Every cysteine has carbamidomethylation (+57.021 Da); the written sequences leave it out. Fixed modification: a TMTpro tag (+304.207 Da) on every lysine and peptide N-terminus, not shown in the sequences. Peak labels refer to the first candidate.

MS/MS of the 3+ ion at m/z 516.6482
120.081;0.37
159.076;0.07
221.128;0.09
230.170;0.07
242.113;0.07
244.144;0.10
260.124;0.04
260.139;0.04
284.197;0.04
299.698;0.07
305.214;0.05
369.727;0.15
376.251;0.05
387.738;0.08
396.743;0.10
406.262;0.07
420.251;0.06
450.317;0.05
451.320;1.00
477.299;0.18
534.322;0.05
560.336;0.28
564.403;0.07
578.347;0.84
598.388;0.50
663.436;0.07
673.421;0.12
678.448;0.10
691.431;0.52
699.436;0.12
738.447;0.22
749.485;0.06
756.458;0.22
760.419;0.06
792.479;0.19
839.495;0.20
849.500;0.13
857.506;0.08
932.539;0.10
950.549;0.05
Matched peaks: 451.320 (y_1), 598.388 (y_2), 299.698 (y_2++), 699.436 (y_3), 756.458 (y_4), 857.506 (y_5), 406.262 (b_1), 477.299 (b_2), 578.347 (b_3), 691.431 (b_4), 792.479 (b_5), 849.500 (b_6), 950.549 (b_7), 738.447 (y_4-H2O), 369.727 (y_4-H2O++), 839.495 (y_5-H2O), 420.251 (y_5-H2O++), 560.336 (b_3-H2O), 673.421 (b_4-H2O), 932.539 (b_7-H2O), 663.436 (a_4), 159.076 (internal-TG), 242.113 (internal-TGT-H2O), 260.124 (internal-TGT), 120.081 (immonium F), 305.214 (tag ion)
Interpretation: TATITGTFK
Estimated confidence: 99%
Lower-ranked matches: none found
Modified residues: only the fixed ones
Chemical formula: C58[13C]14H120N12[15N]4O20
Intensity explained: 86%
Cleavages seen: 8 of 8
From protein: Adhesion G protein-coupled receptor B1 (Adgrb1, Q3UHD1)
Position in protein: 1246-1254
Species: Mus musculus
Neutral mass: 1546.923 Da
Residues the ladder does not order: none

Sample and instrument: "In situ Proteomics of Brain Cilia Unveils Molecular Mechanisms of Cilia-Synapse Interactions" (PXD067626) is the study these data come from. The analysed material came from Mus musculus. Sample conditions: extract: streptavidin-enriched biotinylated proteins; fraction: fraction 10. Digestion: trypsin. The fragmentation method was HCD.